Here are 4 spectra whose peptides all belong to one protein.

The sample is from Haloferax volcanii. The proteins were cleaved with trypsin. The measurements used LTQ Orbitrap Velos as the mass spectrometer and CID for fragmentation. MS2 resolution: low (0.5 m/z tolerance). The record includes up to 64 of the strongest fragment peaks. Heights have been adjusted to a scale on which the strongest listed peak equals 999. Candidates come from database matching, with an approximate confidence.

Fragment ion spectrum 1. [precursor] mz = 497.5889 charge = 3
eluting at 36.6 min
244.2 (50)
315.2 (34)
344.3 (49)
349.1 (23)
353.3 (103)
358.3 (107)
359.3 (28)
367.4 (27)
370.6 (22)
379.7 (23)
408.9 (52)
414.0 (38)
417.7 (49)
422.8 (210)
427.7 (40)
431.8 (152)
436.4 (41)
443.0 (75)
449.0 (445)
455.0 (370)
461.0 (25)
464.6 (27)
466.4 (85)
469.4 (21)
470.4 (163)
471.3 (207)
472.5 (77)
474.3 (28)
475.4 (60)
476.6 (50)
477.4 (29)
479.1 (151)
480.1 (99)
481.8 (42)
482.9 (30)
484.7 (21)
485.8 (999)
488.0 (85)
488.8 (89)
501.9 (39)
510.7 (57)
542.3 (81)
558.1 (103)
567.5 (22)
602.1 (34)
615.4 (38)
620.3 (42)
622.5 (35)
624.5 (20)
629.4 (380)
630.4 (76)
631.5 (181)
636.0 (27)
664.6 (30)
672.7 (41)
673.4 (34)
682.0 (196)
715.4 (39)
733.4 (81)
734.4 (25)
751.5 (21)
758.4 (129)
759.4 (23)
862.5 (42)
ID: GATM(+15.99)DKIESALNPK
Posterior probability: 0.99
Assigned peaks: {"244.2": "y2+", "358.3": "y3+", "379.7": "y7++", "422.8": "b8-H2O++", "431.8": "b8++", "436.4": "y8++", "455.0": "y12+++", "466.4": "b9-H2O++", "471.3": "y4+", "510.7": "b10++", "542.3": "y5+", "558.1": "y10++", "620.3": "b6+", "624.5": "b12++", "629.4": "y6+", "630.4": "y6+ iso1", "631.5": "y11++", "682.0": "y12++", "715.4": "b7-H2O+", "733.4": "b7+", "734.4": "b7+ iso1", "758.4": "y7+", "759.4": "y7+ iso1", "862.5": "b8+"}

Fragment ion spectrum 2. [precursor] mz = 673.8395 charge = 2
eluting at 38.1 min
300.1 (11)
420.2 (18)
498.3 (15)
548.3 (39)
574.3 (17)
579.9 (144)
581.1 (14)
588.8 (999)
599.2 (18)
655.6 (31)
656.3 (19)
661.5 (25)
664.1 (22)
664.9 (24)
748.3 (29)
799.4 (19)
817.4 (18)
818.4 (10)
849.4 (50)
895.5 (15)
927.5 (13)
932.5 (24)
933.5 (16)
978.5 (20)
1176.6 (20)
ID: GIPTETSIQNMR
Posterior probability: 0.99
Assigned peaks: {"420.2": "y3+", "498.3": "b5+", "548.3": "y4+", "579.9": "y10-H2O++", "588.8": "y10++", "661.5": "y5+", "664.9": "parent-H2O++", "748.3": "y6+", "799.4": "b8+", "849.4": "y7+", "927.5": "b9+"}

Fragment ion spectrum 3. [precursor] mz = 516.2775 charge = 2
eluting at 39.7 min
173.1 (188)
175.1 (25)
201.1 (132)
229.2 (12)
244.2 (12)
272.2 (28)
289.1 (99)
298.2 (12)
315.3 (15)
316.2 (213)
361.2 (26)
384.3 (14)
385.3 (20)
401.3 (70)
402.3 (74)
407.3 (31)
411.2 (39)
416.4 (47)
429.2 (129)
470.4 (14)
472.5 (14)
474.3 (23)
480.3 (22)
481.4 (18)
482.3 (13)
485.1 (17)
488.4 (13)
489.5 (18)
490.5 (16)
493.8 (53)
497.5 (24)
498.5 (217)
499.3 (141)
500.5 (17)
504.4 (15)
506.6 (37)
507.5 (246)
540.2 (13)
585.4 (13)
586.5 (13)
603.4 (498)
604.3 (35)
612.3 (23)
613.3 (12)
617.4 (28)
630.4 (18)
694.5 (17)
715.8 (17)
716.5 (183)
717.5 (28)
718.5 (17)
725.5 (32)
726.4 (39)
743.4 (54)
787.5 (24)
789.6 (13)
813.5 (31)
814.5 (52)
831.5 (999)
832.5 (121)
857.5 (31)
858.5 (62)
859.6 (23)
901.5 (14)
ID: SIDLSNINR
Posterior probability: 0.99
Assigned peaks: {"173.1": "a2+", "175.1": "y1+", "201.1": "b2+", "272.2": "y2-NH3+", "289.1": "y2+", "316.2": "b3+", "401.3": "a4+", "402.3": "y3+", "411.2": "b4-H2O+", "416.4": "y7++", "429.2": "b4+", "507.5": "parent-H2O++", "603.4": "y5+", "604.3": "y5+ iso1", "612.3": "b6-H2O+", "716.5": "y6+", "717.5": "y6+ iso1", "725.5": "b7-H2O+", "726.4": "b7-NH3+", "743.4": "b7+", "813.5": "y7-H2O+", "814.5": "y7-NH3+", "831.5": "y7+", "832.5": "y7+ iso1", "857.5": "b8+"}

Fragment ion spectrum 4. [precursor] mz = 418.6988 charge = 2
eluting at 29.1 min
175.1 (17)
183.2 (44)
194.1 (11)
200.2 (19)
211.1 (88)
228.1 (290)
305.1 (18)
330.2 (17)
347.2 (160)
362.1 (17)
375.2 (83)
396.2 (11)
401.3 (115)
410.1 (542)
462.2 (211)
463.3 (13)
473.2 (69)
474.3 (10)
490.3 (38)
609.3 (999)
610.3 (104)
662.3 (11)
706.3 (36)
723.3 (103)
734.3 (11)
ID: LNFDGDR
Posterior probability: 0.99
Assigned peaks: {"175.1": "y1+", "200.2": "a2+", "211.1": "b2-NH3+", "228.1": "b2+", "347.2": "y3+ or a3+", "375.2": "b3+", "410.1": "parent-H2O++", "462.2": "y4+", "463.3": "y4+ iso1", "473.2": "b4-NH3+", "474.3": "b4-NH3+ iso1", "490.3": "b4+", "609.3": "y5+", "610.3": "y5+ iso1", "662.3": "b6+", "706.3": "y6-NH3+", "723.3": "y6+"}

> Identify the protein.
Uncharacterized protein (JK351_19775, A0A8T5CJA7).

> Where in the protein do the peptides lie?
SIDLSNINR (9-17), LNFDGDR (127-133), GATMDKIESALNPK (158-171), GIPTETSIQNMR (186-197).

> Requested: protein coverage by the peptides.
42 of 213 residues, which is 20%.